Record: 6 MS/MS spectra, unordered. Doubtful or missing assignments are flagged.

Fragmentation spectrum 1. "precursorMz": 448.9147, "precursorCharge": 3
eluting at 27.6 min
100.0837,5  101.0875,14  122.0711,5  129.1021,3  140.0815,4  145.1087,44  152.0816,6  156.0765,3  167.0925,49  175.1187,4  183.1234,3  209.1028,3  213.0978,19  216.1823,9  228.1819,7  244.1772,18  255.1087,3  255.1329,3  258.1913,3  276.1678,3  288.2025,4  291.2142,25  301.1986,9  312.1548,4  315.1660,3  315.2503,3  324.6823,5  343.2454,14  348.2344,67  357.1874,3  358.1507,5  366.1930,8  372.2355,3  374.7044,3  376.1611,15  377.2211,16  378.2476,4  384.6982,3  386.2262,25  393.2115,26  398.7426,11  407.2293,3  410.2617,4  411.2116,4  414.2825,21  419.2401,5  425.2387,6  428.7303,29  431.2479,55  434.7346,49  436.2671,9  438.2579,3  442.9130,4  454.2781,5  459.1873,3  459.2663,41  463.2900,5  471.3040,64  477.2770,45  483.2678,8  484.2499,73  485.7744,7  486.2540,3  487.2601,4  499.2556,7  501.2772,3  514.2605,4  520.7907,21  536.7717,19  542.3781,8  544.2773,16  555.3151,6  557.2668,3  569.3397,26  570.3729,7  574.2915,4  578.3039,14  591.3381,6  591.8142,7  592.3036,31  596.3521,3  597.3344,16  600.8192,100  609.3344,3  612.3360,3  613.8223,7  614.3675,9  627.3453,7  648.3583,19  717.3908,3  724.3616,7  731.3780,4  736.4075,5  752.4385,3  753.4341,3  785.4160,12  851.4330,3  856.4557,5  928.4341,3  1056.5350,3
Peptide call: (itraq4)-LD(-h2o)ELRDEGK(itraq4)
ID confidence: 50%
Close rivals: (itraq4)-LDE(-h2o)LRDEGK(itraq4), probability 35%
The site of the modification is ambiguous.
Protein match: Albumin (ALB, P02768)
Assigned peaks for the leading candidate: 145.1087 -> intact tag; 258.1913 -> b1; 291.2142 -> y1; 348.2344 -> y2; 366.1930 -> y5-NH3^2; 374.7044 -> y5^2; 377.2211 -> b5^2; 431.2479 -> y6^2; 434.7346 -> b6^2; 442.9130 -> prec-H2O^3; 459.2663 -> y3-H2O; 477.2770 -> y3; 484.2499 -> b3; 487.2601 -> y7-NH3^2; 499.2556 -> b7^2; 514.2605 -> internal ELRD; 544.2773 -> y8^2; 569.3397 -> a4; 574.2915 -> y4-H2O; 592.3036 -> y4; 597.3344 -> b4; 731.3780 -> y5-NH3; 736.4075 -> b5-NH3; 753.4341 -> b5; 851.4330 -> b6-NH3

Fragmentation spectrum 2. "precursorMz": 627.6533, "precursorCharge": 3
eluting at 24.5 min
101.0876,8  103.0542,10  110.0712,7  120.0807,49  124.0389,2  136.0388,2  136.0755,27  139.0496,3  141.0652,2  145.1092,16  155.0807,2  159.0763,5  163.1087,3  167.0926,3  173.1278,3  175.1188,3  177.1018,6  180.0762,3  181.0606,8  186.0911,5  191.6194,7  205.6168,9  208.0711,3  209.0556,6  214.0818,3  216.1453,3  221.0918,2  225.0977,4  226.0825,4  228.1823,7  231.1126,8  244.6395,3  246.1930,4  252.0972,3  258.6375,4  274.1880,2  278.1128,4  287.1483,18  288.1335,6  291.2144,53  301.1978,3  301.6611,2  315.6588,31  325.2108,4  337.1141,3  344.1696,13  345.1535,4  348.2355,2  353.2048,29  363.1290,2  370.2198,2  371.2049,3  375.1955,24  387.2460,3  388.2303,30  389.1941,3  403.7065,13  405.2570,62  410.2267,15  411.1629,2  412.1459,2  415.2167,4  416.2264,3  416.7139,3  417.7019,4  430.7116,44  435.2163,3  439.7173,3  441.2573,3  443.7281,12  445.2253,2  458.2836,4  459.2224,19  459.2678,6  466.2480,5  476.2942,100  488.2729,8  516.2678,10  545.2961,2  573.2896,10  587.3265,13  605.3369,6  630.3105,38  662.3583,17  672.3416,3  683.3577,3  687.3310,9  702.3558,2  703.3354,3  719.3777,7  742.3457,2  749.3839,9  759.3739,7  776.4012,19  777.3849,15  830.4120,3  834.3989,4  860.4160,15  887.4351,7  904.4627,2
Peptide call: (itraq4)-AHYGGFTVQNE(cam)ANK(itraq4)
ID confidence: 45%
Close rivals: none in contention
Assigned peaks: 110.0712 -> H immonium; 120.0807 -> F immonium; 136.0755 -> Y immonium; 145.1092 -> intact tag; 216.1453 -> b1; 221.0918 -> internal YG; 258.6375 -> b3^2; 274.1880 -> y1-NH3; 278.1128 -> internal YGG; 287.1483 -> b4^2; 291.2144 -> y1; 315.6588 -> b5^2; 325.2108 -> a2; 353.2048 -> b2; 387.2460 -> y2-H2O; 388.2303 -> y2-NH3; 389.1941 -> b6^2; 405.2570 -> y2; 430.7116 -> b7-H2O^2; 439.7173 -> b7^2; 443.7281 -> y6-H2O^2; 458.2836 -> y3-H2O; 459.2678 -> y3-NH3; 476.2942 -> y3; 488.2729 -> a3; 516.2678 -> b3; 545.2961 -> a4; 573.2896 -> b4; 630.3105 -> b5; 662.3583 -> y4; 703.3354 -> b11^2; 749.3839 -> a6; 759.3739 -> b6-H2O; 776.4012 -> y5; 777.3849 -> b6; 860.4160 -> b7-H2O; 887.4351 -> y6-NH3; 904.4627 -> y6

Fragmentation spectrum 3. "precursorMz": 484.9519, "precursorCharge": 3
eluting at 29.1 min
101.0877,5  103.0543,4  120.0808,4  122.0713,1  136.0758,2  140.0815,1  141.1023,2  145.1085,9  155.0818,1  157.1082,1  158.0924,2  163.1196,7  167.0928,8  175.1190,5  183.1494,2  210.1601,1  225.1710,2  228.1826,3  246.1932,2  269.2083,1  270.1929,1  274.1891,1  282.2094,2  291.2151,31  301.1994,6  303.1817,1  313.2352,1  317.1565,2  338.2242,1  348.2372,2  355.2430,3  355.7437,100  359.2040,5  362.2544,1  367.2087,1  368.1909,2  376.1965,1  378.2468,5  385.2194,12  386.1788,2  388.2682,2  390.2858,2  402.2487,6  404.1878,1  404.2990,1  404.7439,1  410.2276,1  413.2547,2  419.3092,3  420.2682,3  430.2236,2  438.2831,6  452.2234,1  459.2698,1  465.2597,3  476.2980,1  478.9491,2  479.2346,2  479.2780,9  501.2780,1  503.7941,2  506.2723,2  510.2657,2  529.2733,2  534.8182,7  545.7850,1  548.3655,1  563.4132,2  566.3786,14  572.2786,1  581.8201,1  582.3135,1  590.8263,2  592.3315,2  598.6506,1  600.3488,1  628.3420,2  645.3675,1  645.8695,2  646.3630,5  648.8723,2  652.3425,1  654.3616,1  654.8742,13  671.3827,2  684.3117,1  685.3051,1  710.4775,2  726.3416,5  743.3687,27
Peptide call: RLDGSVDFK(itraq4)K(itraq4)
ID confidence: 99%
Close rivals: none in contention
Modified residues: an iTRAQ 4-plex tag on K9 and an iTRAQ 4-plex tag on K10
Protein match: Fibrinogen gamma chain (FGG, P02679)
Assigned peaks: 120.0808 -> F immonium; 145.1085 -> intact tag; 270.1929 -> b2; 274.1891 -> y1-NH3; 282.2094 -> y2^2; 291.2151 -> y1; 355.7437 -> y3^2; 367.2087 -> b3-H2O; 368.1909 -> b3-NH3; 385.2194 -> b3; 404.7439 -> y4-NH3^2; 413.2547 -> y4^2; 478.9491 -> prec-H2O^3; 479.2780 -> prec-NH3^3; 501.2780 -> a5; 529.2733 -> b5; 534.8182 -> y7^2; 563.4132 -> y2; 581.8201 -> b9^2; 592.3315 -> y8^2; 600.3488 -> a6; 628.3420 -> b6; 648.8723 -> y9^2; 710.4775 -> y3; 726.3416 -> b7-NH3; 743.3687 -> b7

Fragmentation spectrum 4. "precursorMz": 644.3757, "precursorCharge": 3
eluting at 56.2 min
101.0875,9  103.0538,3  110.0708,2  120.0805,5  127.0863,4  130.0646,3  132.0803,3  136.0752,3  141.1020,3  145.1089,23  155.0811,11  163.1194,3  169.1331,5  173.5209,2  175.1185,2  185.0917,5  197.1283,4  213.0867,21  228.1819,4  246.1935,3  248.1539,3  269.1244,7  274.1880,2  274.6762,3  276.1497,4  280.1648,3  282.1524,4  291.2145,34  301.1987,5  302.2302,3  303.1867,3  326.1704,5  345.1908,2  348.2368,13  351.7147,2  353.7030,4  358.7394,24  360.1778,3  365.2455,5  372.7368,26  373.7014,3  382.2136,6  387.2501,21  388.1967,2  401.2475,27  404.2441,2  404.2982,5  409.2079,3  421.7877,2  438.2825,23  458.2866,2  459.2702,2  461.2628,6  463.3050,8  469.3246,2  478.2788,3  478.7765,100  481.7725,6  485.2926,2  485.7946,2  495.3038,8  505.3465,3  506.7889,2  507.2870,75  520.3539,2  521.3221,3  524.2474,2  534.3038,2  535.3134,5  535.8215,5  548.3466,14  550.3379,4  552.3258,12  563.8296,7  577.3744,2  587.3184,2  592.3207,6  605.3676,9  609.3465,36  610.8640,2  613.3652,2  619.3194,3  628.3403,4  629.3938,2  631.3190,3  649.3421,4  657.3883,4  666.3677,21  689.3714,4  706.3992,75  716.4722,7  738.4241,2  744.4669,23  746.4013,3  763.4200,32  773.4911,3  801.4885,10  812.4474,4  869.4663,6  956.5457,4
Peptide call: (itraq4)-MK(itraq4)PVPD(cam)LVPGNFK(itraq4)
ID confidence: 40%
Close rivals: (itraq4)-M(cam)K(itraq4)PVPDLVPGNFK(itraq4), probability 5%
The site of the modification is ambiguous.
Assigned peaks for the leading candidate: 120.0805 -> F immonium; 127.0863 -> internal PG-CO; 145.1089 -> intact tag; 155.0811 -> internal PG; 169.1331 -> internal PV-CO; 197.1283 -> internal PV; 248.1539 -> a1; 269.1244 -> internal PGN; 274.1880 -> y1-NH3; 274.6762 -> b2^2; 276.1497 -> b1; 291.2145 -> y1; 345.1908 -> y5-NH3^2; 353.7030 -> y5^2; 372.7368 -> b4^2; 438.2825 -> y2; 469.3246 -> internal K(itraq4)PV; 507.2870 -> b6^2; 520.3539 -> a2; 548.3466 -> b2; 552.3258 -> y3; 563.8296 -> b7^2; 592.3207 -> y4-NH3; 609.3465 -> y4; 613.3652 -> b8^2; 689.3714 -> y5-NH3; 706.3992 -> y5; 716.4722 -> a4; 744.4669 -> b4; 812.4474 -> b12-NH3^2

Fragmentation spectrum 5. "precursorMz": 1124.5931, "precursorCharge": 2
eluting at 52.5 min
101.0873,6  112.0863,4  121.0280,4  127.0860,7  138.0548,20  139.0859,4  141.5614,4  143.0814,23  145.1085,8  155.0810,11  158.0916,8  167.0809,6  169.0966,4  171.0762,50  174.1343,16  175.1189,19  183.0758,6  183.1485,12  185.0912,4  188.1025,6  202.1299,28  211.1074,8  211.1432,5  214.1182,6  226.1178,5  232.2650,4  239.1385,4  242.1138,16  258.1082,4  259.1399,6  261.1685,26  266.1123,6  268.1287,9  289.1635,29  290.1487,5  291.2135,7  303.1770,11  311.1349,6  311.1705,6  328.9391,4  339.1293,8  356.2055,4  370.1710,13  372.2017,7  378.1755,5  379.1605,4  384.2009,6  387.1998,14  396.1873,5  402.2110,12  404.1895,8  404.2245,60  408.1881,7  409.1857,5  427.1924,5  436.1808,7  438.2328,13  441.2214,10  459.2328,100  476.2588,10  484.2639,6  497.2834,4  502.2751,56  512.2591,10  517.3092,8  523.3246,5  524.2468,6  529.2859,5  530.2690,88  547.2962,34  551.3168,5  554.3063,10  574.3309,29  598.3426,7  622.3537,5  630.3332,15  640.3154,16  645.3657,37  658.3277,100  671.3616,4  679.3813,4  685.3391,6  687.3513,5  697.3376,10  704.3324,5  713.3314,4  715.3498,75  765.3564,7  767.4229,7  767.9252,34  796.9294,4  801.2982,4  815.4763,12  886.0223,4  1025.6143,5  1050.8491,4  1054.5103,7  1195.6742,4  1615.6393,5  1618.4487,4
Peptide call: (itraq4)-GSP(ox)GAQGPP(ox)GAP(ox)GPLGIAGITGAR
ID confidence: 70%
Close rivals: none in contention
Assigned peaks: 112.0863 -> R-NH3 immonium; 127.0860 -> internal GP-CO; 143.0814 -> internal P(ox)G-CO; 145.1085 -> intact tag; 155.0810 -> internal GP; 158.0916 -> y1-NH3; 171.0762 -> internal P(ox)G; 174.1343 -> a1; 175.1189 -> y1; 183.1485 -> internal PL-CO; 185.0912 -> internal AP(ox); 202.1299 -> b1; 211.1074 -> internal PP(ox); 211.1432 -> internal PL; 242.1138 -> internal P(ox)GA; 258.1082 -> internal SP(ox)G; 261.1685 -> a2; 268.1287 -> internal GPP(ox); 289.1635 -> b2; 303.1770 -> y3; 370.1710 -> internal P(ox)GAQ; 384.2009 -> b3-H2O; 387.1998 -> y4-NH3; 396.1873 -> internal QGPP(ox); 402.2110 -> b3; 404.2245 -> y4; 427.1924 -> internal P(ox)GAQG; 438.2328 -> internal P(ox)GPLG; 441.2214 -> b4-H2O; 459.2328 -> b4; 502.2751 -> a5; 512.2591 -> b5-H2O; 517.3092 -> y5; 524.2468 -> internal P(ox)GAQGP; 530.2690 -> b5; 551.3168 -> internal P(ox)GPLGI; 574.3309 -> y6; 598.3426 -> y13^2; 630.3332 -> a6; 640.3154 -> b6-H2O; 645.3657 -> y7; 658.3277 -> b6; 687.3513 -> a7; 697.3376 -> b7-H2O; 715.3498 -> b7; 767.4229 -> y17^2; 815.4763 -> y9; 1025.6143 -> y11; 1195.6742 -> y13

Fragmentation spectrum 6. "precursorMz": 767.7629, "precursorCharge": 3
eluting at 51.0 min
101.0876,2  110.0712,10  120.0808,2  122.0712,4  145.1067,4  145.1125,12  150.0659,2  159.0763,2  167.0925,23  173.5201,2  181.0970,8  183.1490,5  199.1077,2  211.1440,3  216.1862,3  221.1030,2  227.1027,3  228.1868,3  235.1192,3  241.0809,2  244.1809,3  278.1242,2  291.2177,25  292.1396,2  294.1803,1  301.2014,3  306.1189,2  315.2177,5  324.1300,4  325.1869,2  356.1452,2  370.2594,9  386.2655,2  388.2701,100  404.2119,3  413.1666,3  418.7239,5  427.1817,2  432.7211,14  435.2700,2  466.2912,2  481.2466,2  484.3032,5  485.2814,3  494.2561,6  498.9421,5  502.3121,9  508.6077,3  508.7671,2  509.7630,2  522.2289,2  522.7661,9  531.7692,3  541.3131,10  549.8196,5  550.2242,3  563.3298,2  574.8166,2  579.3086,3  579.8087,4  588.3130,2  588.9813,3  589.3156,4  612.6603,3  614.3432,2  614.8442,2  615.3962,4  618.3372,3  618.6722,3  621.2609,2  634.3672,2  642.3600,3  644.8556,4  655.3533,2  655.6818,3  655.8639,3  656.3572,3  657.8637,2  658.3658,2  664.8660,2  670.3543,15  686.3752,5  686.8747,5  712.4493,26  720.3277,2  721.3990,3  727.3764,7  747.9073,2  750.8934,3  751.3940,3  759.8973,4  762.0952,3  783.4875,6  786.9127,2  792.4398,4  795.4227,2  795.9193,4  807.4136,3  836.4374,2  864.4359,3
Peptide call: (itraq4)-VAPEEH(cam)PTLLTEAPLNPK(itraq4)
ID confidence: 65%
Close rivals: (itraq4)-VAPEE(cam)HPTLLTEAPLNPK(itraq4), probability 5%
The site of the modification is ambiguous.
Assigned peaks for the leading candidate: 110.0712 -> H immonium; 181.0970 -> internal PT-H2O; 183.1490 -> internal PL-CO; 199.1077 -> internal PT; 211.1440 -> internal PL; 216.1862 -> a1; 227.1027 -> internal PE; 244.1809 -> b1; 291.2177 -> y1; 292.1396 -> internal H(cam)P; 306.1189 -> internal EH(cam)-H2O; 315.2177 -> b2; 324.1300 -> internal EH(cam); 325.1869 -> internal PLN; 356.1452 -> internal PEE; 370.2594 -> y2-H2O; 388.2701 -> y2; 427.1817 -> internal APEE; 432.7211 -> b6^2; 481.2466 -> b7^2; 484.3032 -> y3-H2O; 485.2814 -> y3-NH3; 502.3121 -> y3; 522.2289 -> internal EH(cam)PT; 522.7661 -> b8-H2O^2; 531.7692 -> b8^2; 541.3131 -> b4; 550.2242 -> internal PEEH(cam); 579.3086 -> b9-H2O^2; 579.8087 -> b9-H2O^2 iso1; 588.3130 -> b9^2; 615.3962 -> y4; 642.3600 -> a5; 644.8556 -> b10^2; 670.3543 -> b5; 686.3752 -> b11-H2O^2; 686.8747 -> b11-H2O^2 iso1; 712.4493 -> y5; 750.8934 -> b12-H2O^2; 751.3940 -> b12-H2O^2 iso1; 759.8973 -> b12^2; 762.0952 -> prec-NH3^3; 783.4875 -> y6; 795.4227 -> b13^2; 795.9193 -> b13^2 iso1; 836.4374 -> a6; 864.4359 -> b6

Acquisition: In terms of species, the sample is from Homo sapiens. The sample: material: brain vessel tissue; groups in itraq mix: control and three intracranial aneurysm subgroups (pooled). Peptides were generated by digestion with trypsin. Recorded with HCD fragmentation (instrument: LTQ Orbitrap).